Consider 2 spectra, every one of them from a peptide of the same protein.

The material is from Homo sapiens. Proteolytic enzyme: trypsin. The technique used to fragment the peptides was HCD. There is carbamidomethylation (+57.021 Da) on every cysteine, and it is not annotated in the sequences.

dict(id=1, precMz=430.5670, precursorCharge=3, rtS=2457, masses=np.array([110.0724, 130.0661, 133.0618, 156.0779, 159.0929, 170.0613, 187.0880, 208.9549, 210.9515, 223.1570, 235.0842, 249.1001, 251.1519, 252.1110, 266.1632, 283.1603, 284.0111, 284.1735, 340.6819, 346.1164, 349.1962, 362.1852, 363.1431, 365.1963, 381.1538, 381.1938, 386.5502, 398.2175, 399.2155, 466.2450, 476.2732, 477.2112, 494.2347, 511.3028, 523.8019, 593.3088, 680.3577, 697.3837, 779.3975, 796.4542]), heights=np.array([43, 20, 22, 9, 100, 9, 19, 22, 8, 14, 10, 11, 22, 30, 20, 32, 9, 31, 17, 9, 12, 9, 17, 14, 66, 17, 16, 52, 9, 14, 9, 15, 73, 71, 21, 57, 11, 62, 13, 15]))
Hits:
- DQHLVWLNHK	confident
Peak labels: imm(H) (110.07) | imm(W) (159.09) | int. HL-CO (223.16) | int. HL (251.15) | int. NH (252.11) | y2-H2O (266.16) | y2 (284.17) | y5-NH3^2+ (340.68) | y5^2+ (349.20) | b3-H2O (363.14) | int. LNH (365.20) | b3 (381.15) | y3-NH3 (381.19) | y3 (398.22) | a4 (466.25) | b4-NH3 (477.21) | b4 (494.23) | y4 (511.30) | y8^2+ (523.80) | b5 (593.31) | y5-NH3 (680.36) | y5 (697.38) | b6 (779.40) | y6 (796.45)

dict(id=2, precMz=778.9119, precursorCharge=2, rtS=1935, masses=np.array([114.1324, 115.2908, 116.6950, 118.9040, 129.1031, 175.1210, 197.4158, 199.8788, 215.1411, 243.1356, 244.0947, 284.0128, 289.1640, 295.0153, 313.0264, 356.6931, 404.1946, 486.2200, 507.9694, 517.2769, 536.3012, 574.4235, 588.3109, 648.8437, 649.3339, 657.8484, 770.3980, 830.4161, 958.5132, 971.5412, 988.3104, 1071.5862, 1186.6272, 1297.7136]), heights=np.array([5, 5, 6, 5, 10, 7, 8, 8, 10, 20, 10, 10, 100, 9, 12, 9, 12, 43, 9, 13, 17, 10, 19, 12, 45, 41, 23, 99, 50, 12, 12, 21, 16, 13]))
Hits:
- LEQDLKNQALDNR	confident
Peak labels: y1 (175.12) | a2 (215.14) | b2 (243.14) | int. QD (244.09) | y2 (289.16) | y3 (404.19) | b4 (486.22) | y4 (517.28) | y9^2+ (536.30) | y5 (588.31) | y11-H2O^2+ (648.84) | y11-NH3^2+ (649.33) | y11^2+ (657.85) | precursor-NH3^2+ (770.40) | y7 (830.42) | y8 (958.51) | y9 (1071.59) | y10 (1186.63)

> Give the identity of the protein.
Phosphatidylinositol 3-kinase regulatory subunit gamma (PIK3R3, Q92569).

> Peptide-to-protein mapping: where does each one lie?
LEQDLKNQALDNR (277-289), DQHLVWLNHK (310-319).

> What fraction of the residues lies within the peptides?
Covered residues: 23/461 (5%).